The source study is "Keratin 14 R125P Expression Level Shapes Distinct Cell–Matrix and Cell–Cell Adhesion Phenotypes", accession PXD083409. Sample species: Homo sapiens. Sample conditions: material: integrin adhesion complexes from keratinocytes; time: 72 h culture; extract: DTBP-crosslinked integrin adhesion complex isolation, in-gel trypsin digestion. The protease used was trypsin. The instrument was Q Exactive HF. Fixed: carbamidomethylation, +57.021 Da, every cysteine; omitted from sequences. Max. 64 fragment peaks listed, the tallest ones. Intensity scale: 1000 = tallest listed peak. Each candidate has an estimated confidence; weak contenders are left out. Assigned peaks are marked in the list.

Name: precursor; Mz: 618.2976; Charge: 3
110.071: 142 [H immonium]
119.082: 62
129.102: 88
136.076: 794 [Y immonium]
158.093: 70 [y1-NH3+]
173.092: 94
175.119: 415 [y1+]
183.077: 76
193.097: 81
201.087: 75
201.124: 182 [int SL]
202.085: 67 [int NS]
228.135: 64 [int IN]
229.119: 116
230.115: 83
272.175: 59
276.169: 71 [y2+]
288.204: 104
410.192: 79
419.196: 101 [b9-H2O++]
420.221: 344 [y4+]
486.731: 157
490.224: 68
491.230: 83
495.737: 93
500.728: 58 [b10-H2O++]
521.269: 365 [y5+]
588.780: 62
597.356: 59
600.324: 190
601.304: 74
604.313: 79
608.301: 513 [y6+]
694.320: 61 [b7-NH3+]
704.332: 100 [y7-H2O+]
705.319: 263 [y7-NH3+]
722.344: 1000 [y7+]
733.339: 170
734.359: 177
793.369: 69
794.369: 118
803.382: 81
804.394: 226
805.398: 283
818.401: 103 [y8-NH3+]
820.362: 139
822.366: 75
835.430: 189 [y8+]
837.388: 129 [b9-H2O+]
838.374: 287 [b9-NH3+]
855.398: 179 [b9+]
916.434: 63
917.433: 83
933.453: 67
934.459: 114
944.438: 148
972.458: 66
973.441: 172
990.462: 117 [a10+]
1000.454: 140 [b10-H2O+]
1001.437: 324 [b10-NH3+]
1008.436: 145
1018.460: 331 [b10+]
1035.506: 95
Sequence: QSLTHGSSGYINSTGSTR (prob. 90%)
Molecular formula: C75H121N25O30
Bond coverage: 8 of 17
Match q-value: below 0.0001
From protein: Collagen alpha-1(XVII) chain (COL17A1, Q9UMD9)
Position in protein: 55-72
Species: Homo sapiens
Neutral mass: 1851.871 Da